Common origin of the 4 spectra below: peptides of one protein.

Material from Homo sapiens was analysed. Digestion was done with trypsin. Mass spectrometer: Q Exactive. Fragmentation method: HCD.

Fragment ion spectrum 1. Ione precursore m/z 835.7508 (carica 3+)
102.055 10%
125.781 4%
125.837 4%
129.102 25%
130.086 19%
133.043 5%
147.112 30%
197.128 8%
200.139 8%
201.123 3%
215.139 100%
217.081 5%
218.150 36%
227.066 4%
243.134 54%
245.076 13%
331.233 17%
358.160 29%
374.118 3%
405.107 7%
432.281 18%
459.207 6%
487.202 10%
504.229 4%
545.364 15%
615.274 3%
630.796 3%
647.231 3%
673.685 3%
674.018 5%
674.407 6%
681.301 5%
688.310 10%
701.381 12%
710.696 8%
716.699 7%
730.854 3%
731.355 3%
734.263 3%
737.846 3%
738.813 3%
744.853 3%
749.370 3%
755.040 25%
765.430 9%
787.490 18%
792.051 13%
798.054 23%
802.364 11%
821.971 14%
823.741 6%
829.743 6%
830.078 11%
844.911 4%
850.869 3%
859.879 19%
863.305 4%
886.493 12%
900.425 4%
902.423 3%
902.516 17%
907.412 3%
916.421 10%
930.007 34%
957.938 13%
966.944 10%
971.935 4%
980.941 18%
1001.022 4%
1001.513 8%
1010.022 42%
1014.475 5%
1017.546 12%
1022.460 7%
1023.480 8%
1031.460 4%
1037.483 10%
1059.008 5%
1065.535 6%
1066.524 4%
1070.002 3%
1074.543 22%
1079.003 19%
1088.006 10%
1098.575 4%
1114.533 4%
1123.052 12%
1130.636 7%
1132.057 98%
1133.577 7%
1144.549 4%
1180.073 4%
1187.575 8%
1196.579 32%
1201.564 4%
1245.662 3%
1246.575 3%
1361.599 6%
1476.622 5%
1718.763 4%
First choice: LEDEC[Carbamidomethyl]SELKRDIDDLELTLAK
Match probability: 99%
Matched peaks: 102.06 -> E immonium, 129.10 -> y1-H2O, 130.09 -> y1-NH3, 133.04 -> C(cam) immonium, 147.11 -> y1, 200.14 -> y2-H2O, 201.12 -> y2-NH3, 215.14 -> a2, 217.08 -> internal SE, 218.15 -> y2, 227.07 -> internal ED-H2O, 243.13 -> b2, 245.08 -> internal ED, 331.23 -> y3, 358.16 -> b3, 374.12 -> internal EDE, 405.11 -> internal DEC[Carbamidomethyl], 432.28 -> y4, 459.21 -> a4, 487.20 -> b4, 545.36 -> y5, 630.80 -> b10^2, 647.23 -> b5, 674.41 -> y6, 688.31 -> b11^2, 701.38 -> y12^2, 716.70 -> y18^3, 734.26 -> b6, 744.85 -> b12^2, 755.04 -> y19^3, 765.43 -> y13^2, 787.49 -> y7, 798.05 -> y20^3, 802.36 -> b13^2, 821.97 -> y14^2, 829.74 -> parent-H2O^3, 830.08 -> parent-NH3^3, 850.87 -> b14-H2O^2, 859.88 -> b14^2, 863.31 -> b7, 886.49 -> y15^2, 902.52 -> y8, 907.41 -> b15-H2O^2, 916.42 -> b15^2, 930.01 -> y16^2, 971.94 -> b16-H2O^2, 980.94 -> b16^2, 1001.02 -> y17-H2O^2, 1001.51 -> y17-NH3^2, 1010.02 -> y17^2, 1017.55 -> y9, 1037.48 -> b17^2, 1065.54 -> y18-H2O^2, 1074.54 -> y18^2, 1079.00 -> b18-H2O^2, 1088.01 -> b18^2, 1123.05 -> y19-H2O^2, 1130.64 -> y10, 1132.06 -> y19^2, 1144.55 -> b19^2, 1180.07 -> b20^2, 1187.58 -> y20-H2O^2, 1196.58 -> y20^2, 1245.66 -> y11, 1718.76 -> b14

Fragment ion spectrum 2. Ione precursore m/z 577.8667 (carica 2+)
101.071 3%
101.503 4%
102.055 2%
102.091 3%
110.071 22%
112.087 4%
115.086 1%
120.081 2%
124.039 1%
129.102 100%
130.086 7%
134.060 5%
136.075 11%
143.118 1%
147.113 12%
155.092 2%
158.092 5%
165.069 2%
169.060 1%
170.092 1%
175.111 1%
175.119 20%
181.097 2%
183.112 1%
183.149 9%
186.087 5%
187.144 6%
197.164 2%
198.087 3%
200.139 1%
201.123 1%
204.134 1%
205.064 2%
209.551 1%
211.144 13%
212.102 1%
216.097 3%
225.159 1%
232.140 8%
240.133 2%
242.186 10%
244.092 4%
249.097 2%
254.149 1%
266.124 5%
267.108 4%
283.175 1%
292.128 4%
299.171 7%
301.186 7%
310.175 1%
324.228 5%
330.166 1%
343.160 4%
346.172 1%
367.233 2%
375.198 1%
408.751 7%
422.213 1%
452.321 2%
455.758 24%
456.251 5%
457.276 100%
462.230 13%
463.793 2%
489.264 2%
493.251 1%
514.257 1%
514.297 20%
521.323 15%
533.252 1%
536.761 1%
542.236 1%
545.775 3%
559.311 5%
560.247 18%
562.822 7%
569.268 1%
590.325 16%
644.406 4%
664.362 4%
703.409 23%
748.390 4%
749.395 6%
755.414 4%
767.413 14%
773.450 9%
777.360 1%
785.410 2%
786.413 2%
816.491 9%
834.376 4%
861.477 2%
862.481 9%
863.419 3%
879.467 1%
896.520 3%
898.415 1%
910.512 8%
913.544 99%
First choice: IKPLLKSAER
Match probability: 99%
Matched peaks: 102.06 -> E immonium, 112.09 -> R-NH3 immonium, 158.09 -> y1-NH3, 175.12 -> y1, 183.15 -> internal PL-CO, 211.14 -> internal PL, 225.16 -> b2-NH3, 242.19 -> b2, 324.23 -> internal PLL, 375.20 -> y3, 408.75 -> y7^2, 452.32 -> b4, 457.28 -> y8^2, 462.23 -> y4, 521.32 -> y9^2, 590.33 -> y5, 703.41 -> y6, 816.49 -> y7, 896.52 -> y8-NH3, 913.54 -> y8

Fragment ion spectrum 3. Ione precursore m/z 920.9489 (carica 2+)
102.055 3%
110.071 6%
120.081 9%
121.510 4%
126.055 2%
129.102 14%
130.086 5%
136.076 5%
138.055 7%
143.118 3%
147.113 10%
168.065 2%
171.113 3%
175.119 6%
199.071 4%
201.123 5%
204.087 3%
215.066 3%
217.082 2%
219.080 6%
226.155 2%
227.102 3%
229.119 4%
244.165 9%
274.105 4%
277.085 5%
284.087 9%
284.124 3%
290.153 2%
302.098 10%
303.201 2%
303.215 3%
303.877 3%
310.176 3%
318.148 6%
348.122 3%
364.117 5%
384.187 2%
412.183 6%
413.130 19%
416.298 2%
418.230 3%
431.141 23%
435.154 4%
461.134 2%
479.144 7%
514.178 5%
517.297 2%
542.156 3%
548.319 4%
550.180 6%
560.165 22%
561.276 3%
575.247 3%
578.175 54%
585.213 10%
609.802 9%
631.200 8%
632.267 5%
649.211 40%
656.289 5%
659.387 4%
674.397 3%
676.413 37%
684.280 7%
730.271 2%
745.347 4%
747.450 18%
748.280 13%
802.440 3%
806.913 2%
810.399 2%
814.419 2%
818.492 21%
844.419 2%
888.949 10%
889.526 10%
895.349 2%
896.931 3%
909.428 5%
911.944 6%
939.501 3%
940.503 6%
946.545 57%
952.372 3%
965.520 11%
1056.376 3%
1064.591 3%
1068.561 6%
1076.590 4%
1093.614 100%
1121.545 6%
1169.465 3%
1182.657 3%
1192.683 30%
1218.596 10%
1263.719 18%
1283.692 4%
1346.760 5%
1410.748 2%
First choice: [Acetyl]-GDSEM[Oxidation]AVFGAAAPYLRK
Match probability: 99%
Matched peaks: 102.06 -> E immonium, 120.08 -> F immonium, 129.10 -> y1-H2O, 130.09 -> y1-NH3, 136.08 -> Y immonium, 143.12 -> internal AV-CO, 147.11 -> y1, 171.11 -> internal AV, 199.07 -> internal SE-H2O, 215.07 -> b2, 217.08 -> internal SE, 219.08 -> internal M[Oxidation]A, 274.11 -> a3, 277.09 -> internal EM[Oxidation], 284.09 -> b3-H2O, 302.10 -> b3, 303.22 -> y2, 318.15 -> internal M[Oxidation]AV, 348.12 -> internal EM[Oxidation]A, 364.12 -> internal SEM[Oxidation], 413.13 -> b4-H2O, 416.30 -> y3, 431.14 -> b4, 435.15 -> internal SEM[Oxidation]A, 479.14 -> internal DSEM[Oxidation], 514.18 -> b5-CH4SO, 550.18 -> a5, 560.17 -> b5-H2O, 578.18 -> b5, 585.21 -> b6-CH4SO, 631.20 -> b6-H2O, 649.21 -> b6, 659.39 -> y5-NH3, 676.41 -> y5, 684.28 -> b7-CH4SO, 730.27 -> b7-H2O, 747.45 -> y6, 748.28 -> b7, 818.49 -> y7, 888.95 -> parent-CH4SO^2, 889.53 -> y8, 895.35 -> b8, 911.94 -> parent-H2O^2, 946.55 -> y9, 952.37 -> b9, 1076.59 -> y10-NH3, 1093.61 -> y10, 1192.68 -> y11, 1263.72 -> y12, 1346.76 -> y13-CH4SO, 1410.75 -> y13

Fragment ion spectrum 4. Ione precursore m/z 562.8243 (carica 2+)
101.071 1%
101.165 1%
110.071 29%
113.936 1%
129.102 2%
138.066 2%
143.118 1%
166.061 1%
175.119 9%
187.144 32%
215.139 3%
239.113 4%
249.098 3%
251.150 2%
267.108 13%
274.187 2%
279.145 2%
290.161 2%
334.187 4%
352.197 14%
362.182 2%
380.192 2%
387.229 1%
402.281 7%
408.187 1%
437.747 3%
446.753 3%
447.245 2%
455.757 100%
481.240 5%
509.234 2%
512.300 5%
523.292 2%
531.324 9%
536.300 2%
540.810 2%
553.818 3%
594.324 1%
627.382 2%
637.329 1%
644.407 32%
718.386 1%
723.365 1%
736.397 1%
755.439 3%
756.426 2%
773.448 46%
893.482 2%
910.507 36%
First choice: TIHELEKVR
Match probability: 99%
Matched peaks: 110.07 -> H immonium, 175.12 -> y1, 187.14 -> a2, 215.14 -> b2, 239.11 -> internal HE-CO, 249.10 -> internal HE-H2O, 251.15 -> internal IH, 267.11 -> internal HE, 274.19 -> y2, 334.19 -> b3-H2O, 352.20 -> b3, 362.18 -> internal IHE-H2O, 380.19 -> internal IHE, 387.23 -> y6^2, 402.28 -> y3, 446.75 -> y7-H2O^2, 447.25 -> y7-NH3^2, 455.76 -> y7^2, 481.24 -> b4, 509.23 -> internal HELE, 512.30 -> y8^2, 531.32 -> y4, 553.82 -> parent-H2O^2, 594.32 -> b5, 627.38 -> y5-NH3, 644.41 -> y5, 723.37 -> b6, 755.44 -> y6-H2O, 756.43 -> y6-NH3, 773.45 -> y6, 893.48 -> y7-NH3, 910.51 -> y7

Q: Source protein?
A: Myosin-7 (MYH7, P12883).